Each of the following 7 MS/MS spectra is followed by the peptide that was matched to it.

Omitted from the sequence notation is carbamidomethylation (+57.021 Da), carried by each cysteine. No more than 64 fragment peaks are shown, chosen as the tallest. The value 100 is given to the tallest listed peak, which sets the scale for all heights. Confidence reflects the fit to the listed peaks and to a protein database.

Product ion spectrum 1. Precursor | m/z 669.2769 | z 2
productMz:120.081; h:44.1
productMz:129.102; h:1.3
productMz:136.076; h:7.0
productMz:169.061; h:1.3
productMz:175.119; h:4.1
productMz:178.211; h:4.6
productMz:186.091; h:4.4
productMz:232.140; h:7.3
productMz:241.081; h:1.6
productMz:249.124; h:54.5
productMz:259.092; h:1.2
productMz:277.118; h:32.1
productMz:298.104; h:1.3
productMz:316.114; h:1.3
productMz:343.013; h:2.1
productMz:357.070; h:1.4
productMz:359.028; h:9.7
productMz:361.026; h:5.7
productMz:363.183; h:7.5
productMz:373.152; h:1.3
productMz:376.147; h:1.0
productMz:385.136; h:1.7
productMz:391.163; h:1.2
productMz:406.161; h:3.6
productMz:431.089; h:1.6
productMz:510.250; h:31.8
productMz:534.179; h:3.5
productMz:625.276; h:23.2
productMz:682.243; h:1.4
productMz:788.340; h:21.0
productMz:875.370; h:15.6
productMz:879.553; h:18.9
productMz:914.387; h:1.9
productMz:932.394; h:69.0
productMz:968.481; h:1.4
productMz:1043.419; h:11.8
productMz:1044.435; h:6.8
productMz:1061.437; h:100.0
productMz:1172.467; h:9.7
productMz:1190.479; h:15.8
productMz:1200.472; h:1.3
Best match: FEEGSYDFMGR
Match confidence: 0.99
Matched peaks:
- immonium F, 120.081
- immonium Y, 136.076
- y1, 175.119
- y2, 232.140
- internal EE-H2O, 241.081
- a2, 249.124
- internal EE, 259.092
- b2, 277.118
- internal EEG-H2O, 298.104
- internal EEG, 316.114
- y3, 363.183
- b3, 406.161
- y4, 510.250
- y5, 625.276
- y6, 788.340
- y7, 875.370
- y8-H2O, 914.387
- y8, 932.394
- y9-H2O, 1043.419
- y9, 1061.437
- y10-H2O, 1172.467
- y10, 1190.479

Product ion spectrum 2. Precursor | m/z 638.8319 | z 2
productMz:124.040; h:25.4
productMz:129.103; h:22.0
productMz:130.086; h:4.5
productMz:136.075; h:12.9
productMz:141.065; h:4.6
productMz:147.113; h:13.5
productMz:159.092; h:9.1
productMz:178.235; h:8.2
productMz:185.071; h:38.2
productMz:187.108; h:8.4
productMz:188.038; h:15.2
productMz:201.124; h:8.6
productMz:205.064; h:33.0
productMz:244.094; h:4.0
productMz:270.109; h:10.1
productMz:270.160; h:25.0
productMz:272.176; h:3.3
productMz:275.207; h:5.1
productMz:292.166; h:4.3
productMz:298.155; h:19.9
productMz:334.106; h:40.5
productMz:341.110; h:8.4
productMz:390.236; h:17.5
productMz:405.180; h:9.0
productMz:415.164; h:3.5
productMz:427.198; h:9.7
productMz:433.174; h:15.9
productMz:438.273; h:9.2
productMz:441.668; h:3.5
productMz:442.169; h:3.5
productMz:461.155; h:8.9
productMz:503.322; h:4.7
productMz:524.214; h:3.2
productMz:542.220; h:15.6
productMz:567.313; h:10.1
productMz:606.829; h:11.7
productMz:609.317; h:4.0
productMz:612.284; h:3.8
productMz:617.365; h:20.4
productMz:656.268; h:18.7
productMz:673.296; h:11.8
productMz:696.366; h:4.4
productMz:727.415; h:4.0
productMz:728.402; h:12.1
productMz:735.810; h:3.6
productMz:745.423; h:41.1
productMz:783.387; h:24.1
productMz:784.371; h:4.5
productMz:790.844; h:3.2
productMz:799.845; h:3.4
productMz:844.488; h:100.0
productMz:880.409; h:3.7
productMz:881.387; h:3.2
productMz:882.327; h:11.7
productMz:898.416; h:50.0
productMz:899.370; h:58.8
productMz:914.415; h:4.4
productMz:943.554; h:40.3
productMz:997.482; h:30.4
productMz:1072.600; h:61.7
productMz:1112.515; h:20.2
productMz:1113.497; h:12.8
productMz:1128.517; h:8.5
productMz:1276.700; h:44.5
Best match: GM[+15.9949]EVVQNIGSVK
Match confidence: 0.99
Matched peaks:
- y1-H2O, 129.103
- y1-NH3, 130.086
- b2-CH4SO, 141.065
- y1, 147.113
- b2, 205.064
- b3-CH4SO, 270.109
- b3, 334.106
- y4, 390.236
- a4, 405.180
- b4-H2O, 415.164
- b4, 433.174
- y5, 503.322
- p-CH4SO(2+), 606.829
- y6, 617.365
- y7-H2O, 727.415
- y7-NH3, 728.402
- y7, 745.423
- y8, 844.488
- y9, 943.554
- y10, 1072.600

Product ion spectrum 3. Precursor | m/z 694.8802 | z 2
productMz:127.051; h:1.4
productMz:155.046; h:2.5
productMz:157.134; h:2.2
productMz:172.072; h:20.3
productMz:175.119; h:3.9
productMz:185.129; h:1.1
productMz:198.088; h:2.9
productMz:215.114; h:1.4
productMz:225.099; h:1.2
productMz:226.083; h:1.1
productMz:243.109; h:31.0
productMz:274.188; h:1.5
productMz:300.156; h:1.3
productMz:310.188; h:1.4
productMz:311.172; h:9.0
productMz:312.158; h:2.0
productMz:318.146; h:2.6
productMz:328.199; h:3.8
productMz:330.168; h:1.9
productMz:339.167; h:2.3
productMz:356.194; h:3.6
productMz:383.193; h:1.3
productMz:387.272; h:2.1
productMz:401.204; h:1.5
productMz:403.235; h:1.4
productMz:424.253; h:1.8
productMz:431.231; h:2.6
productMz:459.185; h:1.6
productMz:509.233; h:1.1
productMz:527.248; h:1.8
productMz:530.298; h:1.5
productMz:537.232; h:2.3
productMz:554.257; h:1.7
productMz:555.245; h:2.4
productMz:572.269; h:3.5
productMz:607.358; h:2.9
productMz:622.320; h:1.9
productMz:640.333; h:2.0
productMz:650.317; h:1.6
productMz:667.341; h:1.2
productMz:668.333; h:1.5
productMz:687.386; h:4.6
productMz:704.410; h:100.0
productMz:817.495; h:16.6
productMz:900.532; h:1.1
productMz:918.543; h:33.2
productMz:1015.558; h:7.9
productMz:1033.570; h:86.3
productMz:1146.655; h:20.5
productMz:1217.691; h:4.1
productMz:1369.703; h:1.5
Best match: GNAIDTLPGYIVR
Match confidence: 0.99
Matched peaks:
- b2-NH3, 155.046
- internal AI-CO, 157.134
- b2, 172.072
- y1, 175.119
- internal AI, 185.129
- a3, 215.114
- b3-H2O, 225.099
- b3-NH3, 226.083
- b3, 243.109
- y2, 274.188
- internal AID, 300.156
- internal IDT-H2O, 312.158
- internal PGY, 318.146
- a4, 328.199
- internal IDT, 330.168
- b4-NH3, 339.167
- b4, 356.194
- y3, 387.272
- internal AIDT, 401.204
- internal LPGY, 431.231
- internal PGYIV, 530.298
- b6-H2O, 554.257
- b6-NH3, 555.245
- b6, 572.269
- y5, 607.358
- b7-H2O, 667.341
- b7-NH3, 668.333
- y6-NH3, 687.386
- y6, 704.410
- y7, 817.495
- y8-H2O, 900.532
- y8, 918.543
- y9-H2O, 1015.558
- y9, 1033.570
- y10, 1146.655
- y11, 1217.691

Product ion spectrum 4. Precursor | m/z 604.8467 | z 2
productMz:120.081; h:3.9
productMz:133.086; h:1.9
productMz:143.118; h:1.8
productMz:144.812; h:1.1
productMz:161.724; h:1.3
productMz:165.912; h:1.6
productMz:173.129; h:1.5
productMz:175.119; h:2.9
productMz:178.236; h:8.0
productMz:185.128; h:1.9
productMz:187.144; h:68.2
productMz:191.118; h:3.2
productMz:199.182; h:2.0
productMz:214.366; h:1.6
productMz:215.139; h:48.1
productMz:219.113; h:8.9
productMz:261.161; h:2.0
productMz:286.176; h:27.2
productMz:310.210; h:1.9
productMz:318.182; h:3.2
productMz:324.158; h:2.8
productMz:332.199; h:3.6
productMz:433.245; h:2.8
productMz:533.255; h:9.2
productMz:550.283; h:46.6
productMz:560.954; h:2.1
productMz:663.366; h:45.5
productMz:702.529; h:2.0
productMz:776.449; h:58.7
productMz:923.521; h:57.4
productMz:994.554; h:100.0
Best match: TLAFILPMFR
Match confidence: 0.99
Matched peaks:
- immonium F, 120.081
- y1, 175.119
- internal LA, 185.128
- a2, 187.144
- internal AF-CO, 191.118
- b2, 215.139
- internal AF, 219.113
- internal FI, 261.161
- b3, 286.176
- internal LAF, 332.199
- b4, 433.245
- y4-NH3, 533.255
- y4, 550.283
- y5, 663.366
- y6, 776.449
- y7, 923.521
- y8, 994.554

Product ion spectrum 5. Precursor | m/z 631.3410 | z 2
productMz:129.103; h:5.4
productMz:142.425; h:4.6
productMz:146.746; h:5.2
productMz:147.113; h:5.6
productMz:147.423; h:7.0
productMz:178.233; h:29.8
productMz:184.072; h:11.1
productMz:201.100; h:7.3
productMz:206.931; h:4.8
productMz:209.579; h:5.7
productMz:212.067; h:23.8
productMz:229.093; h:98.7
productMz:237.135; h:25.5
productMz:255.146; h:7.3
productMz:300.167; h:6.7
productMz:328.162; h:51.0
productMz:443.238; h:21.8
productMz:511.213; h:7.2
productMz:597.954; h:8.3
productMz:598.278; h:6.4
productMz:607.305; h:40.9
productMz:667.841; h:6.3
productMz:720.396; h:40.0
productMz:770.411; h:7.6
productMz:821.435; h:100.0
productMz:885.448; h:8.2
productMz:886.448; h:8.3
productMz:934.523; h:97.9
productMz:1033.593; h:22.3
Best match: NNVLTIGNTSTK
Match confidence: 0.99
Matched peaks:
- y1-H2O, 129.103
- y1, 147.113
- a2, 201.100
- b2-NH3, 212.067
- b2, 229.093
- a3, 300.167
- b3, 328.162
- y6, 607.305
- y7, 720.396
- y8, 821.435
- y9, 934.523
- y10, 1033.593

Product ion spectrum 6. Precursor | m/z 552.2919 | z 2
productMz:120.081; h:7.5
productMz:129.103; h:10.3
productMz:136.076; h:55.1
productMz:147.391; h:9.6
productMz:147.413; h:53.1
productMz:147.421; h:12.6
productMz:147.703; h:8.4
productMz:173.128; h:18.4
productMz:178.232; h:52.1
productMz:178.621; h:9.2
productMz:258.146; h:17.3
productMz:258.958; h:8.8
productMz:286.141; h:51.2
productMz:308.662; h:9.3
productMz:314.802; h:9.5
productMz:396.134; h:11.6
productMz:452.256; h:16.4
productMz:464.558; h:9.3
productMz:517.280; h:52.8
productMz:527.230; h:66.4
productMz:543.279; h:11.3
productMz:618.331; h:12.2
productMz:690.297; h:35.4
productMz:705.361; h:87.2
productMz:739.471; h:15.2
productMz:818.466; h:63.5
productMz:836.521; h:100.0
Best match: DGLLSTPCLK
Match confidence: 0.90
Matched peaks:
- y1-H2O, 129.103
- a3, 258.146
- b3, 286.141
- y4, 517.280
- p-H2O(2+), 543.279
- y5, 618.331
- y6, 705.361

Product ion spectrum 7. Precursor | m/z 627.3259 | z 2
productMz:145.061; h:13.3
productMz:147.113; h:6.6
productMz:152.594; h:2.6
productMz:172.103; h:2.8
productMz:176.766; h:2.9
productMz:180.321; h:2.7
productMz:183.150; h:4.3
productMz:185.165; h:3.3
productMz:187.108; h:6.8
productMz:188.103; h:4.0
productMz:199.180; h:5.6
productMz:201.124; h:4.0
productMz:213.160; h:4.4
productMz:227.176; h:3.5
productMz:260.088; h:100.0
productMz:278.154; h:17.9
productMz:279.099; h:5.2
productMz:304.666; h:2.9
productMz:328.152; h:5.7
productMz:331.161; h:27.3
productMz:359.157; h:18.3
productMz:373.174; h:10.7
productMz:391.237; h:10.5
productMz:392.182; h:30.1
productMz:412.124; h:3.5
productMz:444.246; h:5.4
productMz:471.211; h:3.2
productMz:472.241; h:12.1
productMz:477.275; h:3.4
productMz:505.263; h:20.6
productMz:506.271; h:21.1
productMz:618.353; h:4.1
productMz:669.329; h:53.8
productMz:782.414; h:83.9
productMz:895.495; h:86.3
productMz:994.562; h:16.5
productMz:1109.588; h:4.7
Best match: SGDVLIYDIMK
Match confidence: 0.99
Matched peaks:
- b2, 145.061
- y1, 147.113
- internal VL-CO, 185.165
- internal LI-CO, 199.180
- internal VL, 213.160
- internal LI, 227.176
- b3, 260.088
- y2, 278.154
- internal YD, 279.099
- a4, 331.161
- b4, 359.157
- y3, 391.237
- internal IYD, 392.182
- a5, 444.246
- b5, 472.241
- internal LIYD, 505.263
- y4, 506.271
- y5, 669.329
- y6, 782.414
- y7, 895.495
- y8, 994.562
- y9, 1109.588

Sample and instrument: The study covers Spodoptera frugiperda and Trichoplusia ni. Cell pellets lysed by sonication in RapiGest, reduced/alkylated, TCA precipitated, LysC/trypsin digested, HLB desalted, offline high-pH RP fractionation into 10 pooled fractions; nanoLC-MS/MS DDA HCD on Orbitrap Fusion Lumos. Protein digestion was performed with trypsin. Fragment peaks have been charge-reduced to 1+ wherever their charge could be determined.